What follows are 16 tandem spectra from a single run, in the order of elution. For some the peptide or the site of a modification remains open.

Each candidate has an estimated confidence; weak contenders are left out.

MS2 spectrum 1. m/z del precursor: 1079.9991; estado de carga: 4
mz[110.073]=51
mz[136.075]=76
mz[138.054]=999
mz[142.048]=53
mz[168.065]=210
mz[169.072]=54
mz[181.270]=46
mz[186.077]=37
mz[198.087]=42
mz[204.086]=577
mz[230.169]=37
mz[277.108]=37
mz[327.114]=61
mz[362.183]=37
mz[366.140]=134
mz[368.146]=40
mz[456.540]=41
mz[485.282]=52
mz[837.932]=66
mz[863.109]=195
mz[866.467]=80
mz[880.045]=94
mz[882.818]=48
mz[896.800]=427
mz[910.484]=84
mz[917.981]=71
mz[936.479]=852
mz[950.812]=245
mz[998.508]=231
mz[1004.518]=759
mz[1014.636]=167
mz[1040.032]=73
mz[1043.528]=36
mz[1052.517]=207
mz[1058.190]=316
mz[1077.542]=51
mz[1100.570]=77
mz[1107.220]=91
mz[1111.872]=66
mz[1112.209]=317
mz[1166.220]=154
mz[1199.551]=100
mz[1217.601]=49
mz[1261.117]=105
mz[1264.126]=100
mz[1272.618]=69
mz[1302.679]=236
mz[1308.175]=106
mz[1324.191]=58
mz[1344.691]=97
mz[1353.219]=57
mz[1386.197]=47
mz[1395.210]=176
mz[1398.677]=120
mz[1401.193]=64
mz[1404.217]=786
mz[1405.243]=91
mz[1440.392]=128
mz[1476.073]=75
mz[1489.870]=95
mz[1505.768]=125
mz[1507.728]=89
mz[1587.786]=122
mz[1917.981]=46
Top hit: no confident match

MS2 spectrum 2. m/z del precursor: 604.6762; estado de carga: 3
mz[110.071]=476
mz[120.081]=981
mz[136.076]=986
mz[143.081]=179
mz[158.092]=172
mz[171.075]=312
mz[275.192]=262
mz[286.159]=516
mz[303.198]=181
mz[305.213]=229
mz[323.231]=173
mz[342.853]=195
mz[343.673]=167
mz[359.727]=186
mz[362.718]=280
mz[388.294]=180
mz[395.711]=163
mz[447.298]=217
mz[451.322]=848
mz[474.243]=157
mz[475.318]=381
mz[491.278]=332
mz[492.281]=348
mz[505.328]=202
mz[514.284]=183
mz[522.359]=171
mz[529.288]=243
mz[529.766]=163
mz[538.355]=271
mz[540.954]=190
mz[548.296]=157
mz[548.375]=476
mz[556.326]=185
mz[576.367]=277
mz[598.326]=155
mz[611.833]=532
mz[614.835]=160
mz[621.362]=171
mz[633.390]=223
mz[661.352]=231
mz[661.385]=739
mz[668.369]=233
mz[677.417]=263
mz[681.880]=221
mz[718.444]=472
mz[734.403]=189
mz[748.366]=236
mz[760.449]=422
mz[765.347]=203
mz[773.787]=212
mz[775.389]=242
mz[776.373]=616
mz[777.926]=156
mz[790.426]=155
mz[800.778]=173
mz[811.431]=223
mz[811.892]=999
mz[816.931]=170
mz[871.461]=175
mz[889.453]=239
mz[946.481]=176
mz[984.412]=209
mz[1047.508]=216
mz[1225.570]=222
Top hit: [+304.2071]-ENIVIQC[+57.0215]EAK[+304.2071] 80%
Ions assigned: 451.322 = y1, 522.359 = y2, 811.431 = y4, 548.296 = b2, 661.385 = b3, 760.449 = b4, 505.328 = y2-NH3, 633.390 = a3, 305.213 = whole tag

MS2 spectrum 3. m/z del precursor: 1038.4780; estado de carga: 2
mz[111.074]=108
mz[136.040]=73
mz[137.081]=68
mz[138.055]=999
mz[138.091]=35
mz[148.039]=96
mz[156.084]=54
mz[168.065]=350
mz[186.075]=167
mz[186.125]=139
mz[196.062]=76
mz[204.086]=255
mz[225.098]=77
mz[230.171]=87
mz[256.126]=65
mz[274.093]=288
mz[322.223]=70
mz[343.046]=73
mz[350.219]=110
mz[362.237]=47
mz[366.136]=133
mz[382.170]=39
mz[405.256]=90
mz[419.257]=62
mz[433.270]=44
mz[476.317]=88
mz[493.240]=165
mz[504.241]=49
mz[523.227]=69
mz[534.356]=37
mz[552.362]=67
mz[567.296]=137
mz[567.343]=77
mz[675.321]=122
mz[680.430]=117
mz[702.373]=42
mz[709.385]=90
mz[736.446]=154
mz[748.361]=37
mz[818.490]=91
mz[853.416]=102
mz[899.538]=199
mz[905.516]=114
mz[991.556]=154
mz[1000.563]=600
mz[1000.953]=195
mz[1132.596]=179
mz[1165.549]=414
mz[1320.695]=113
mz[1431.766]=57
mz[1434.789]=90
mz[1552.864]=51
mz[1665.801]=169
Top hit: unidentified

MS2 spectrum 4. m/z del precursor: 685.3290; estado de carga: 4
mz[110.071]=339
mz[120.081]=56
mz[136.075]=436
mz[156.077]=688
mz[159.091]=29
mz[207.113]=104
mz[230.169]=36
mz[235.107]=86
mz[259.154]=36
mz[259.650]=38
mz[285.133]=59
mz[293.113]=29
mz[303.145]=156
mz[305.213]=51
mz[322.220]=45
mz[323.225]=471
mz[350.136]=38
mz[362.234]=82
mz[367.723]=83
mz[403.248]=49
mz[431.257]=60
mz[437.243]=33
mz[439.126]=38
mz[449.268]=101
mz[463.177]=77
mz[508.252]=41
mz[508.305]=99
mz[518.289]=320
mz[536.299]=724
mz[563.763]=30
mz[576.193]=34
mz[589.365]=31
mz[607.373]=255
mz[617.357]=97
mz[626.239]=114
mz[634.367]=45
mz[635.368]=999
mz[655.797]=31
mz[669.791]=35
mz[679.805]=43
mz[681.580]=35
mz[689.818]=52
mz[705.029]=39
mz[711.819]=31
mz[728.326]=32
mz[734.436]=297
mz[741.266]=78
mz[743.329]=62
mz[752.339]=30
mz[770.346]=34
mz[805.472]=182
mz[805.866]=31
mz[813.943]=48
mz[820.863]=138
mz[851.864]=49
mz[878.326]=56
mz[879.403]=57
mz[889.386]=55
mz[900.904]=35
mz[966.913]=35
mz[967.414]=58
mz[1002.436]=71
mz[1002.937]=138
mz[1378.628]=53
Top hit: unidentified

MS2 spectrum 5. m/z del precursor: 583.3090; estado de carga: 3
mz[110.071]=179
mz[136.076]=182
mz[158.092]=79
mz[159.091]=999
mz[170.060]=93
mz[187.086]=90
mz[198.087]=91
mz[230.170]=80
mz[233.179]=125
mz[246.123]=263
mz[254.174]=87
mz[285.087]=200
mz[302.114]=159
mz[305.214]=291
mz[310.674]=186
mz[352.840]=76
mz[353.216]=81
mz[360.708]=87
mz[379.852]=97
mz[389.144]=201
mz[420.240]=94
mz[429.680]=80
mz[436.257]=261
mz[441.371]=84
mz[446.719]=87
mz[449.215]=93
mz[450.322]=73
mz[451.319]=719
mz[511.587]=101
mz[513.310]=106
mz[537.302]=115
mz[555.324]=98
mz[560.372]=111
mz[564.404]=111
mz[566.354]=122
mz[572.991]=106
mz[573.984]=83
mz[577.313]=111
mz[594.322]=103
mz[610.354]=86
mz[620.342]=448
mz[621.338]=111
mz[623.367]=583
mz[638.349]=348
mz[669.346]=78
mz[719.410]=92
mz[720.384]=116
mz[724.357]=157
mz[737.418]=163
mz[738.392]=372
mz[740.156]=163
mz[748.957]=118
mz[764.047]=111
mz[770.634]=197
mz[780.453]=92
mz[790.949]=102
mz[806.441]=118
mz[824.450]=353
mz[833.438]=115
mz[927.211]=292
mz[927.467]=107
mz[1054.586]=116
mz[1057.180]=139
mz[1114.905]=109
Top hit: unknown

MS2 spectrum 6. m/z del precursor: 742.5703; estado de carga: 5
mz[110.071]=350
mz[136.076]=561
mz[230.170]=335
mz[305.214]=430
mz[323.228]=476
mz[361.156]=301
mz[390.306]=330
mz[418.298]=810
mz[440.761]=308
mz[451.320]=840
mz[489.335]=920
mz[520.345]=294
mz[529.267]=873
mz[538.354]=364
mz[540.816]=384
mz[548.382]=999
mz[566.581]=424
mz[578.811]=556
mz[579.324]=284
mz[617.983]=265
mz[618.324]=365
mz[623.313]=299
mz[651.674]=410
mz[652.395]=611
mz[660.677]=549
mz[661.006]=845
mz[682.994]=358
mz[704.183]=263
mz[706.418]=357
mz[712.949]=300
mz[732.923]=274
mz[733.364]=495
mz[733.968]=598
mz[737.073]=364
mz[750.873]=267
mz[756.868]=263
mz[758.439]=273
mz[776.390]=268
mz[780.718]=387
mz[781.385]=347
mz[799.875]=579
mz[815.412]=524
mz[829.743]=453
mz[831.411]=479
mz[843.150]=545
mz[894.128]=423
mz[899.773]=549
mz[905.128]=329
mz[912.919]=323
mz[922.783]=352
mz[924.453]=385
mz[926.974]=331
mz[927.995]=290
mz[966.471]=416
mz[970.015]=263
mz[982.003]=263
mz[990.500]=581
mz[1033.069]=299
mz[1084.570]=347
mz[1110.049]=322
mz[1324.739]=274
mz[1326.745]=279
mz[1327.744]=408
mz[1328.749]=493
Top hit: none found

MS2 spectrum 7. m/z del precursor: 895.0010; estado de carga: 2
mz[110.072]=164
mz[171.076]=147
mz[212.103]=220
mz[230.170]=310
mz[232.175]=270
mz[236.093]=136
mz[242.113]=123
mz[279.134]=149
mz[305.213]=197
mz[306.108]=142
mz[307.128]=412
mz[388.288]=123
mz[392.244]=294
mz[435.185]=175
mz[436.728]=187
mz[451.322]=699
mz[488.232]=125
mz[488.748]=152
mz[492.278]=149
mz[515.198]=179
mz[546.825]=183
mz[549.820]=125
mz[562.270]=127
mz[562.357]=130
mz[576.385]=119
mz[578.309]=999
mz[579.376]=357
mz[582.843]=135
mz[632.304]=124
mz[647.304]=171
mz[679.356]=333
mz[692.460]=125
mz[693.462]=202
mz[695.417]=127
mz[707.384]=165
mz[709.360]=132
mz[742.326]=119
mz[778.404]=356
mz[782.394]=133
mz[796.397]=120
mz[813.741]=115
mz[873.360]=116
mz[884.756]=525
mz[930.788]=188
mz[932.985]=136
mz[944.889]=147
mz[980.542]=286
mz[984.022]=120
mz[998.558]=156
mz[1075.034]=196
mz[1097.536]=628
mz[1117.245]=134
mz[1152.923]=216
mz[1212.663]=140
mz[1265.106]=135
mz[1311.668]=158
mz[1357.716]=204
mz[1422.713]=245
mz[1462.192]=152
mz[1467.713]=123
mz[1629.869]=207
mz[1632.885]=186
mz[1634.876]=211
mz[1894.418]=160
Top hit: [+304.2071]-QFTSVDDLQK[+304.2071] 40%
Ions assigned: 451.322 = y1, 579.376 = y2, 692.460 = y3, 1097.536 = b7, 562.357 = y2-NH3, 305.213 = whole tag

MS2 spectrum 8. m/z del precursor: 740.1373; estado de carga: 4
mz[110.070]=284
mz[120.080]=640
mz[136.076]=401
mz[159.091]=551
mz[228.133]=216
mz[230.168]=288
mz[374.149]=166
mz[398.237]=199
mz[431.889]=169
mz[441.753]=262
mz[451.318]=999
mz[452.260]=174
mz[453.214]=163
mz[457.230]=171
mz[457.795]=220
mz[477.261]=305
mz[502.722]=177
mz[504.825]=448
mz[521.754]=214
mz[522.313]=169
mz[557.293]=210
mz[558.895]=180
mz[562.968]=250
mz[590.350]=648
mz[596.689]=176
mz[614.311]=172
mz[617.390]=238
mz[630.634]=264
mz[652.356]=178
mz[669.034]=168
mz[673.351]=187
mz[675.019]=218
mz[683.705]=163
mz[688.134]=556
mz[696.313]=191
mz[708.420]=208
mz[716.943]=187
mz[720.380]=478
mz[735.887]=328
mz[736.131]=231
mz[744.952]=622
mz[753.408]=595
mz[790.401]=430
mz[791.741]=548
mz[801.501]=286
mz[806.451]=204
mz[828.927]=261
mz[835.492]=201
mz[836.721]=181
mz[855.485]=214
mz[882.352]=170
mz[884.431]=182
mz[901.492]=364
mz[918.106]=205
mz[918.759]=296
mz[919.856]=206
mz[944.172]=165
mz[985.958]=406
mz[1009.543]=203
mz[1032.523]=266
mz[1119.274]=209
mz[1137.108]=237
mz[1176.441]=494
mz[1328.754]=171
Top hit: no reliable match

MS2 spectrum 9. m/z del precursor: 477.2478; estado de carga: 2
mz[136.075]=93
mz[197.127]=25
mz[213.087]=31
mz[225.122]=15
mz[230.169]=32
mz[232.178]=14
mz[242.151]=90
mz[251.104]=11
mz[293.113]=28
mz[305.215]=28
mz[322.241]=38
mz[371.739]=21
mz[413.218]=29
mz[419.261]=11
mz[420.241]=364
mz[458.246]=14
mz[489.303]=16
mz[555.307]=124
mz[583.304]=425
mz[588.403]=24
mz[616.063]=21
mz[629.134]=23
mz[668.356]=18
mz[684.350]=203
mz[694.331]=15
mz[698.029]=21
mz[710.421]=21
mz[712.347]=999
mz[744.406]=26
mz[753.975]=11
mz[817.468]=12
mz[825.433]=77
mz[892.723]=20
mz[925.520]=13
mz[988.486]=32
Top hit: no peptide assigned

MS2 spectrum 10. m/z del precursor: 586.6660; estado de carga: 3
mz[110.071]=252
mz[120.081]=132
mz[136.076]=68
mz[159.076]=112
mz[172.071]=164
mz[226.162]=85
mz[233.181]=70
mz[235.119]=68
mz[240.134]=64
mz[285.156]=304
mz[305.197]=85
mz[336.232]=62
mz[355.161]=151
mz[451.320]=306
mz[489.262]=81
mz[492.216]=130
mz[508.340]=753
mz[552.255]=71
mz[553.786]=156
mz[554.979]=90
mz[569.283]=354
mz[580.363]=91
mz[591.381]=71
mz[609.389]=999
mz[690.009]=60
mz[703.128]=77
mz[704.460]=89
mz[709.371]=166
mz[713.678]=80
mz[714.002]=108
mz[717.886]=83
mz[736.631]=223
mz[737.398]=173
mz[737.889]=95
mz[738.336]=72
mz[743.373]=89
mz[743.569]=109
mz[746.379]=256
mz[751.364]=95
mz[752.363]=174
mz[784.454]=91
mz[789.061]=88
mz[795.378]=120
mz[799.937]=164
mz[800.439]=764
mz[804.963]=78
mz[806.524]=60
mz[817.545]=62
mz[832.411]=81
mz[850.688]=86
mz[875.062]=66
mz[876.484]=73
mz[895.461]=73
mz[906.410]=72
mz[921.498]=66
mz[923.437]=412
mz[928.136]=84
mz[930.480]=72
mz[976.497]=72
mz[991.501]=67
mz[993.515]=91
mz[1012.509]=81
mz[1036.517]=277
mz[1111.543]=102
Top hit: no reliable match

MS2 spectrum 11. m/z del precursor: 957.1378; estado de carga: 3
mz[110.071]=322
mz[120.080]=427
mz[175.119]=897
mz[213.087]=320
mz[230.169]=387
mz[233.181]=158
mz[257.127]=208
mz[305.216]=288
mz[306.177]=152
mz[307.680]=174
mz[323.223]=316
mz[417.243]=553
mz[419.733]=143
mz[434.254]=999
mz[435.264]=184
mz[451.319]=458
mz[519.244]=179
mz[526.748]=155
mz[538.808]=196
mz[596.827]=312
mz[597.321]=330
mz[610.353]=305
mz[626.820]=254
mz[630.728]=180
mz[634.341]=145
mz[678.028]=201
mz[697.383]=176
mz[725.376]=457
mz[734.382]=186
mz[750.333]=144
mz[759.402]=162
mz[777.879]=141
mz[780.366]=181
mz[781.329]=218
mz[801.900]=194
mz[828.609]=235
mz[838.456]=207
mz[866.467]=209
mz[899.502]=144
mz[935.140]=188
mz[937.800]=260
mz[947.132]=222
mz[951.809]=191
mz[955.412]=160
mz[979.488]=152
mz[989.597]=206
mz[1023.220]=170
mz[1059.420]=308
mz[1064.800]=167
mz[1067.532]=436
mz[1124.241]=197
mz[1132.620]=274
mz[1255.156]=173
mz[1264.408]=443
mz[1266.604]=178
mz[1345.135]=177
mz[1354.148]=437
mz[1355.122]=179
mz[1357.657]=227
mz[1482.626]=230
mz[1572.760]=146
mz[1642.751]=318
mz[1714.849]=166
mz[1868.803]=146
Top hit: no peptide assigned

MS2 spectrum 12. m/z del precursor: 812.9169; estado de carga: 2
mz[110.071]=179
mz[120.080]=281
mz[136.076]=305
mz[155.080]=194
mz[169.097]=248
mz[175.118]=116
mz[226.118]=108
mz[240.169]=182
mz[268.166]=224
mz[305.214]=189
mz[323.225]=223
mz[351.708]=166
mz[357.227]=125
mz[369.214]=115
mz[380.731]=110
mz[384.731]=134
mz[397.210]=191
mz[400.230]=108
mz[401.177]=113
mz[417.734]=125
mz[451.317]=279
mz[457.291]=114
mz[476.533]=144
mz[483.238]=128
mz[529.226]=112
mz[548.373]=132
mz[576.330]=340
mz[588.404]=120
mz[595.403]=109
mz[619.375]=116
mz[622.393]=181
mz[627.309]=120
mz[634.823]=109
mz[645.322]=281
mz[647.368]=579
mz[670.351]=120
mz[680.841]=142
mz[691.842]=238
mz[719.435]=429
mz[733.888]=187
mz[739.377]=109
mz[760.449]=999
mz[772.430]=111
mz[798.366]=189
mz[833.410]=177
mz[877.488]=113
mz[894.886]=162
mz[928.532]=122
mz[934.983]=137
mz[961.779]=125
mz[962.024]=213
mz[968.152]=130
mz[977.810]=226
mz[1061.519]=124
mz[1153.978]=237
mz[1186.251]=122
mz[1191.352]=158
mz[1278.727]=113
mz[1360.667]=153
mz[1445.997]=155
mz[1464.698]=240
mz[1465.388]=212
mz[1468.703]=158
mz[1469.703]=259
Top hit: no confident match

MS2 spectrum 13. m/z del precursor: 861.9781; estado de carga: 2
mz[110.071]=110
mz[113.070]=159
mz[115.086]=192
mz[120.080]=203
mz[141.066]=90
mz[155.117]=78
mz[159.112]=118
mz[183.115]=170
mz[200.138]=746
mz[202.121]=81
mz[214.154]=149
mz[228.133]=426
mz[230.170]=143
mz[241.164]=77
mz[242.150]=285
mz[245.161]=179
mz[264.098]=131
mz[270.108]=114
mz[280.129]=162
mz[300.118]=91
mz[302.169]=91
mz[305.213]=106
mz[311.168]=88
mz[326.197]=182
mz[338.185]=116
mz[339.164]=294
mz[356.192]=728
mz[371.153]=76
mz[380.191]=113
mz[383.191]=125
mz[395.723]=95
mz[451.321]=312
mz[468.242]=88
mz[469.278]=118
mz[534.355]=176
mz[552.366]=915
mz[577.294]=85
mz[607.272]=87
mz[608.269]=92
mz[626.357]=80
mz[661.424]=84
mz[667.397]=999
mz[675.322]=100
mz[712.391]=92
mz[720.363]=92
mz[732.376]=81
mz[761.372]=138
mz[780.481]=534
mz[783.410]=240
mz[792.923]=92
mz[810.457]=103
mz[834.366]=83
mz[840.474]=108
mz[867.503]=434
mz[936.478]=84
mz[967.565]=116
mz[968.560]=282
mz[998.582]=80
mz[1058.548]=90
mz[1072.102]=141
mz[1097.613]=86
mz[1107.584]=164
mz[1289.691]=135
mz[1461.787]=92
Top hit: unassigned

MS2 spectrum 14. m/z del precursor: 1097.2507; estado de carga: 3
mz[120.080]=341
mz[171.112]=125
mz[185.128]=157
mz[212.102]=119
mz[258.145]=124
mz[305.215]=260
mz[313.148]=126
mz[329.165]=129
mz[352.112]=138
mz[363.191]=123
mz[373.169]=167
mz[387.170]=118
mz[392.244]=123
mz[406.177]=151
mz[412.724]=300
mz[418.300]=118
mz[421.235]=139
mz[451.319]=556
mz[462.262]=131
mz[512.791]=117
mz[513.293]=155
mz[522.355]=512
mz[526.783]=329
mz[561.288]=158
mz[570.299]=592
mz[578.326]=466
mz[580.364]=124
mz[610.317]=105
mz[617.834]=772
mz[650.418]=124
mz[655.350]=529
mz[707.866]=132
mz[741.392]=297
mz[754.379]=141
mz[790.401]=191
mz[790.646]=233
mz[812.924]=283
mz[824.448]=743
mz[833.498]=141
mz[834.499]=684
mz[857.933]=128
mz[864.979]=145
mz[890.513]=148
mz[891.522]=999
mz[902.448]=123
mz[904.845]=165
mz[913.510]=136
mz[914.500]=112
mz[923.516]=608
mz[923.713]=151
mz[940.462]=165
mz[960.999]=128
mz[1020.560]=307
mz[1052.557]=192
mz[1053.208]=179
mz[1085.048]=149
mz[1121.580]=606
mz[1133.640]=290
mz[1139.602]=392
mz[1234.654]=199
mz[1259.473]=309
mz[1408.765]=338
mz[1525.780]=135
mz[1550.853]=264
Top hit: [+304.2071]-SADFVVESIGSEVGSLGFAIEGPSQAK[+304.2071] 99%
Ions assigned: 451.319 = y1, 522.355 = y2, 650.418 = y3, 834.499 = y5, 891.522 = y6, 1020.560 = y7, 1133.640 = y8, 1408.765 = y11, 392.244 = b1, 824.448 = b5, 923.516 = b6, 1052.557 = b7, 1139.602 = b8, 1525.780 = b12, 1121.580 = b8-H2O, 1234.654 = b9-H2O, 171.112 = internal IG, 185.128 = internal AI, 258.145 = internal SIG, 313.148 = internal PSQ, 373.169 = internal GSEV, 120.080 = imm F, 305.215 = whole tag

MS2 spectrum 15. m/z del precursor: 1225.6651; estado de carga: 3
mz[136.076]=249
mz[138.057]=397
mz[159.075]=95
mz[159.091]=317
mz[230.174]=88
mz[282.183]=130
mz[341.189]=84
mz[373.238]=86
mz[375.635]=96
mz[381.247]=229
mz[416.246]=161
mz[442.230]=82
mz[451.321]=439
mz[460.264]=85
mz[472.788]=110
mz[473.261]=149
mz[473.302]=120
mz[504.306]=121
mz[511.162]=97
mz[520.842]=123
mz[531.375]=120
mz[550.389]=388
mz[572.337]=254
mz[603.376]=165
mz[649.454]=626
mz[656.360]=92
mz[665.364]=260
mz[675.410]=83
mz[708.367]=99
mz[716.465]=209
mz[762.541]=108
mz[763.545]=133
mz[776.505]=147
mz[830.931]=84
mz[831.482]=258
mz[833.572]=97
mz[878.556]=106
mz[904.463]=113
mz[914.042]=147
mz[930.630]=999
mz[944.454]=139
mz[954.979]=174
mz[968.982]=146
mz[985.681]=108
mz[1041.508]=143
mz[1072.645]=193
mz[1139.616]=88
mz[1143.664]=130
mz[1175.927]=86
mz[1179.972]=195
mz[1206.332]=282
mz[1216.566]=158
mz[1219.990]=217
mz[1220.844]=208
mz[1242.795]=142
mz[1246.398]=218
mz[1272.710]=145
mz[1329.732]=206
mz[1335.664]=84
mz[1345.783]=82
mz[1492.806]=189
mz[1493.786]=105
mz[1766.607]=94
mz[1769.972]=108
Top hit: none found

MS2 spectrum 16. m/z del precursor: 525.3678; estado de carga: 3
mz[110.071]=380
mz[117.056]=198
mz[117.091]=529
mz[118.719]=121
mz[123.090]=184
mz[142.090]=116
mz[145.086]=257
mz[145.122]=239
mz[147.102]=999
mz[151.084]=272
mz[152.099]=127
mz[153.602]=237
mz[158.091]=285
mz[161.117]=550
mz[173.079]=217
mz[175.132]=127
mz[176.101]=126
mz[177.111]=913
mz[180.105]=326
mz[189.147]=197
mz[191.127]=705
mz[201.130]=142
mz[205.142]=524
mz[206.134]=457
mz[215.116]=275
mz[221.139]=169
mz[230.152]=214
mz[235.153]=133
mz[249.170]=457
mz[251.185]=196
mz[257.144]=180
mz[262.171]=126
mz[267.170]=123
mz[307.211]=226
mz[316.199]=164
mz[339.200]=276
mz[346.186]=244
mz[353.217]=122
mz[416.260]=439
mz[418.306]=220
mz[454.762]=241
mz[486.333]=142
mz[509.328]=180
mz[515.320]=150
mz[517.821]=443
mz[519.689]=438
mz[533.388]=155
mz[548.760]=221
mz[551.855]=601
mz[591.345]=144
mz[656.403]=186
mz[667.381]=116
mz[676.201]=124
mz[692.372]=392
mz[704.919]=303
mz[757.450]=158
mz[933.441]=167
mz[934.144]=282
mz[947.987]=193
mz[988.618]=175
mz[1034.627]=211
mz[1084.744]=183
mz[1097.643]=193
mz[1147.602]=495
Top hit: no peptide assigned

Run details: Sample species: Homo sapiens. Proteolytic enzyme: trypsin. The measurements used Orbitrap Astral as the mass spectrometer and HCD for fragmentation.